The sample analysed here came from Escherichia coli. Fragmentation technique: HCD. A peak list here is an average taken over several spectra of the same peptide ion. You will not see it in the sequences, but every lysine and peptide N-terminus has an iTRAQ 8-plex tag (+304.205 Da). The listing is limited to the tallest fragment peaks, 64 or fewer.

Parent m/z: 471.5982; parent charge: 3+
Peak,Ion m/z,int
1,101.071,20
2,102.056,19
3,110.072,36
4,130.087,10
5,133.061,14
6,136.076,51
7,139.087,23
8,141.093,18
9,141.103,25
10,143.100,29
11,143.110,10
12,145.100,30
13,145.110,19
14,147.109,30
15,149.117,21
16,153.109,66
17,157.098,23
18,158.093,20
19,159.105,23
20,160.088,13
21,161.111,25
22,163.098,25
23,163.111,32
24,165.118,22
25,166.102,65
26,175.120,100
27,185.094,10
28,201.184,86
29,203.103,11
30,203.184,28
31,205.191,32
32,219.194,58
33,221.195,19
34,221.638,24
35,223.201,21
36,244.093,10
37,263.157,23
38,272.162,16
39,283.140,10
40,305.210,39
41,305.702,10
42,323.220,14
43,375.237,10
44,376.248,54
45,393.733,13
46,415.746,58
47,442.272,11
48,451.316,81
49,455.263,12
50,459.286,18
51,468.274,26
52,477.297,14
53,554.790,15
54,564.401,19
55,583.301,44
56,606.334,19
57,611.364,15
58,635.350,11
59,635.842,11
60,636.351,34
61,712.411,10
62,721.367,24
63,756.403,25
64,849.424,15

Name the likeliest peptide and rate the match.
YDTTRPSLR, 99%

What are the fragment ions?
Imm-Y at 136.076, y1-NH3 at 158.093, y1 at 175.120, intact tag at 305.210, y3 at 375.237, y7^2 at 415.746, y4-NH3 at 455.263, b1 at 468.274, b7-NH3^2 at 554.790, b2 at 583.301, y5-NH3 at 611.364, y6-NH3 at 712.411

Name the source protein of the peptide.
Anaerobic glycerol-3-phosphate dehydrogenase subunit C (glpC, P0A996), residues 83 to 91.